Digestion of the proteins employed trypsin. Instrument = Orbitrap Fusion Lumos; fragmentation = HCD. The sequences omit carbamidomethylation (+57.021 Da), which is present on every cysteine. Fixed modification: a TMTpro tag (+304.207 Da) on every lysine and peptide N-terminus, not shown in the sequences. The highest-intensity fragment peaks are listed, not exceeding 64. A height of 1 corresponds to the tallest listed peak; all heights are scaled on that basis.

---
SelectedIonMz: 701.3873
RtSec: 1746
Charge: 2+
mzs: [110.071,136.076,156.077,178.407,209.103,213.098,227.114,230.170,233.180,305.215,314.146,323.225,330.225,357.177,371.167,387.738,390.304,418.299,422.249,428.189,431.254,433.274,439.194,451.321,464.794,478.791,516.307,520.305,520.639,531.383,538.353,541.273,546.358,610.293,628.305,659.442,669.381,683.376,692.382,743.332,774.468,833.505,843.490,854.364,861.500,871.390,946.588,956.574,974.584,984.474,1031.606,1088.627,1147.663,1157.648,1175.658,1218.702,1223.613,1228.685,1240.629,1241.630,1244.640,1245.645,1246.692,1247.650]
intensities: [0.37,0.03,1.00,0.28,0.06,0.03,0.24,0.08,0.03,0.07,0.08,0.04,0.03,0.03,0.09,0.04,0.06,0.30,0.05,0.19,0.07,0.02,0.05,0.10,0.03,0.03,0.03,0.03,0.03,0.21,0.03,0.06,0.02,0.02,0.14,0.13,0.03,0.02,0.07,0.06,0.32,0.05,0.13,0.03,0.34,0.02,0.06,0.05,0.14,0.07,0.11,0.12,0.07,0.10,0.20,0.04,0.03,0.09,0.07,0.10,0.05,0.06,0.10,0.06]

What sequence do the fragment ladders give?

Charge 2+ and m/z 701.3873 put the neutral mass of the precursor at 1400.760 Da.

Reading from the C-terminal end, the y series starts at water plus a proton (19.018):
y1 156.077: +137.059 = H
y2 227.114: +71.037 = A
y3 314.146: +87.032 = S
y4 371.167: +57.021 = G
y5 428.189: +57.022 = G
y6 541.273: +113.084 = L/I
y7 628.305: +87.032 = S
y8 743.332: +115.027 = D
y9 871.390: +128.058 = Q
y10 984.474: +113.084 = L/I
Taking the last y ion from MH+ leaves 417.29 = L/I with the terminal +304.21

Starting from a proton (1.007), the b series reads from the N-terminus:
b1 418.299: +417.292 = L/I with the terminal +304.21
b2 531.383: +113.084 = L/I
b3 659.442: +128.059 = Q
b4 774.468: +115.026 = D
b5 861.500: +87.032 = S
b6 974.584: +113.084 = L/I
b7 1031.606: +57.022 = G
b8 1088.627: +57.021 = G
b9 1175.658: +87.031 = S
b10 1246.692: +71.034 = A
From: last b ion; to: whole peptide (MH+ - H2O); difference: 137.06 = H

Calculated mass 1400.758 Da; matched peptide LLQDSLGGSAH. The ladders do not distinguish L from I.

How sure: firm
Fragment matches:
| m/z | ion |
|---|---|
| 156.08 | y1 |
| 110.07 | H immonium |
| 861.50 | b5 |
| 774.47 | b4 |
| 418.30 | b1 |
| 227.11 | y2 |
| 531.38 | b2 |
| 1175.66 | b9 |
| 428.19 | y5 |
| 628.31 | y7 |
| 974.58 | b6 |
| 843.49 | b5-H2O |
| 659.44 | b3 |
| 1088.63 | b8 |
| 1031.61 | b7 |
| 1157.65 | b9-H2O |
| 1246.69 | b10 |
| 371.17 | y4 |
| 1228.69 | b10-H2O |
| 314.15 | y3 |
| 984.47 | y10 |
| 1147.66 | a9 |
| 692.38 | p-H2O^2+ |
| 305.22 | cleaved tag |
| 946.59 | a6 |
| 209.10 | y2-H2O |
| 743.33 | y8 |
| 390.30 | a1 |
| 541.27 | y6 |
| 956.57 | b6-H2O |
| 833.51 | a5 |
| 1218.70 | a10 |
| 854.36 | y9-NH3 |
| 357.18 | int. LQD |
| 871.39 | y9 |
| 610.29 | y7-H2O |